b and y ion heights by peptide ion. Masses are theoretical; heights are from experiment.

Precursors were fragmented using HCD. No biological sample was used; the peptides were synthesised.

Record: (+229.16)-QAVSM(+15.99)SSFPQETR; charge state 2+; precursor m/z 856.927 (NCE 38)
175.119 ; intensité 37 y1
276.167 ; intensité 69 y2
358.229 ; intensité 100 b1
405.209 ; intensité 6 y3
429.266 ; intensité 85 b2
528.334 ; intensité 56 b3
533.268 ; intensité 2 y4
615.366 ; intensité 23 b4
630.321 ; intensité 28 y5
762.402 ; intensité 3 b5
777.389 ; intensité 12 y6
849.434 ; intensité 15 b6
864.421 ; intensité 20 y7
936.466 ; intensité 5 b7
951.453 ; intensité 16 y8
1083.534 ; intensité 4 b8
1098.488 ; intensité 1 y9
1185.521 ; intensité 3 y10
1355.626 ; intensité 3 y12

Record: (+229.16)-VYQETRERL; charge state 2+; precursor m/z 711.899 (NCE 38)
288.203 ; intensité 36 y2
329.239 ; intensité 62 b1
417.246 ; intensité 11 y3
492.302 ; intensité 23 b2
503.780 ; intensité 11 b6++
547.783 ; intensité 5 y8++
568.301 ; intensité 16 b7++
573.347 ; intensité 4 y4
620.361 ; intensité 25 b3
646.351 ; intensité 100 b8++
674.394 ; intensité 21 y5
749.403 ; intensité 38 b4
803.437 ; intensité 4 y6
850.451 ; intensité 9 b5
931.496 ; intensité 4 y7
1006.552 ; intensité 5 b6
1094.559 ; intensité 23 y8
1135.594 ; intensité 21 b7

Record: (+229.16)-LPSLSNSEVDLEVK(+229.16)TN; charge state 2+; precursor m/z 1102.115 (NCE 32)
343.254 ; intensité 100 b1
527.339 ; intensité 4 b3
591.366 ; intensité 22 y3
640.423 ; intensité 13 b4
690.435 ; intensité 17 y4
819.477 ; intensité 13 y5
930.991 ; intensité 22 y15++
932.561 ; intensité 22 y6
985.564 ; intensité 26 b14++
1036.088 ; intensité 13 b15++
1047.588 ; intensité 17 y7
1146.657 ; intensité 9 y8
1271.668 ; intensité 13 b10
1513.795 ; intensité 4 b12
1563.806 ; intensité 4 y12
1860.975 ; intensité 4 y15

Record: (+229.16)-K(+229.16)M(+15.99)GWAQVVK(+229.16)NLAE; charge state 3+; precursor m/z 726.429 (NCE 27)
148.060 ; intensité 9 y1
219.098 ; intensité 7 y2
294.218 ; intensité 7 b1++
396.246 ; intensité 5 b3++
446.225 ; intensité 7 y4
489.286 ; intensité 44 b4++
524.804 ; intensité 58 b5++
587.428 ; intensité 7 b1
588.834 ; intensité 65 b6++
638.368 ; intensité 100 b7++
687.902 ; intensité 65 b8++
803.482 ; intensité 35 y5
866.531 ; intensité 12 b9++
902.551 ; intensité 47 y6
980.094 ; intensité 12 b11++
1001.619 ; intensité 23 y7
1129.678 ; intensité 14 y8
1200.715 ; intensité 9 y9

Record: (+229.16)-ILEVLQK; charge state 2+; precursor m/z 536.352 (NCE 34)
147.113 ; intensité 25 y1
275.171 ; intensité 12 y2
343.254 ; intensité 8 b1
388.255 ; intensité 7 y3
456.338 ; intensité 8 b2
487.324 ; intensité 2 y4
585.381 ; intensité 58 b3
684.449 ; intensité 100 b4
797.533 ; intensité 59 b5
925.592 ; intensité 16 b6

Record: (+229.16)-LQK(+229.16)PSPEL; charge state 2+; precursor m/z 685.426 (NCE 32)
261.145 ; intensité 2 y2
343.254 ; intensité 36 b1
358.197 ; intensité 35 y3
445.229 ; intensité 4 y4
463.315 ; intensité 5 b4++
471.313 ; intensité 20 b2
506.831 ; intensité 69 b5++
542.282 ; intensité 14 y5
555.358 ; intensité 3 b6++
619.879 ; intensité 100 b7++
828.571 ; intensité 19 b3
899.540 ; intensité 9 y6
1012.656 ; intensité 8 b5
1027.599 ; intensité 9 y7

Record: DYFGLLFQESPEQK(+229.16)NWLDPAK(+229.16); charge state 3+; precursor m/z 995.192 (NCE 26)
376.276 ; intensité 29 y1
483.187 ; intensité 29 b4
544.366 ; intensité 100 y3
596.271 ; intensité 29 b5
659.393 ; intensité 29 y4
709.356 ; intensité 29 b6
772.477 ; intensité 14 y5
892.509 ; intensité 71 y11++
936.025 ; intensité 57 y12++
1000.546 ; intensité 57 y13++
1064.576 ; intensité 57 y14++
1138.110 ; intensité 71 y15++
1194.652 ; intensité 29 y16++

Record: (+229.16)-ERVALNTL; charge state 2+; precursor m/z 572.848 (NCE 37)
132.102 ; intensité 17 y1
233.150 ; intensité 53 y2
343.213 ; intensité 25 b4++
347.193 ; intensité 5 y3
359.213 ; intensité 11 b1
399.755 ; intensité 21 b5++
456.777 ; intensité 100 b6++
460.277 ; intensité 2 y4
507.301 ; intensité 57 b7++
515.314 ; intensité 11 b2
614.382 ; intensité 5 b3
685.419 ; intensité 10 b4
786.483 ; intensité 8 y7
798.503 ; intensité 15 b5
912.546 ; intensité 24 b6
1013.594 ; intensité 3 b7

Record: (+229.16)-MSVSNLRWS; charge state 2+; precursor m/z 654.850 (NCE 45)
106.050 ; intensité 3 y1
292.129 ; intensité 18 y2
361.211 ; intensité 59 b1
448.243 ; intensité 100 b2
509.289 ; intensité 22 b7++
547.311 ; intensité 62 b3
561.314 ; intensité 14 y4
634.343 ; intensité 67 b4
675.357 ; intensité 7 y5
748.386 ; intensité 97 b5
762.389 ; intensité 12 y6
861.470 ; intensité 39 b6
948.490 ; intensité 18 y8

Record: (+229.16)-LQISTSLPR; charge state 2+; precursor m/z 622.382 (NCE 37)
175.119 ; intensité 48 y1
272.172 ; intensité 61 y2
343.254 ; intensité 86 b1
385.256 ; intensité 15 y3
471.313 ; intensité 100 b2
573.336 ; intensité 14 y5
584.397 ; intensité 52 b3
660.367 ; intensité 47 y6
671.429 ; intensité 33 b4
772.477 ; intensité 36 b5
773.452 ; intensité 52 y7
859.509 ; intensité 95 b6
901.510 ; intensité 88 y8
972.593 ; intensité 36 b7

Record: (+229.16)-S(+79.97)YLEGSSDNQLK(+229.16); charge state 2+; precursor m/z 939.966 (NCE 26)
376.276 ; intensité 100 y1
397.169 ; intensité 41 b1
489.360 ; intensité 31 y2
560.232 ; intensité 4 b2
617.418 ; intensité 11 y3
673.316 ; intensité 19 b3
731.461 ; intensité 63 y4
802.359 ; intensité 24 b4
846.488 ; intensité 19 y5
859.380 ; intensité 2 b5
933.520 ; intensité 12 y6
1020.552 ; intensité 10 y7
1077.574 ; intensité 41 y8
1148.471 ; intensité 11 b8
1206.616 ; intensité 21 y9
1262.514 ; intensité 2 b9
1319.700 ; intensité 11 y10
1482.764 ; intensité 10 y11
1503.657 ; intensité 3 b11

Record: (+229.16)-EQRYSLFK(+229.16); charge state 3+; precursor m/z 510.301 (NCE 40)
262.176 ; intensité 3 y2++
322.190 ; intensité 28 b3++
359.213 ; intensité 41 b1
376.276 ; intensité 68 y1
403.722 ; intensité 4 b4++
447.238 ; intensité 12 b5++
487.271 ; intensité 25 b2
503.780 ; intensité 8 b6++
521.816 ; intensité 3 y6++
523.344 ; intensité 100 y2
577.314 ; intensité 11 b7++
585.845 ; intensité 35 y7++
636.428 ; intensité 31 y3
643.372 ; intensité 3 b3
723.460 ; intensité 38 y4
806.436 ; intensité 2 b4
886.524 ; intensité 21 y5
893.468 ; intensité 3 b5
1006.552 ; intensité 4 b6
1153.620 ; intensité 4 b7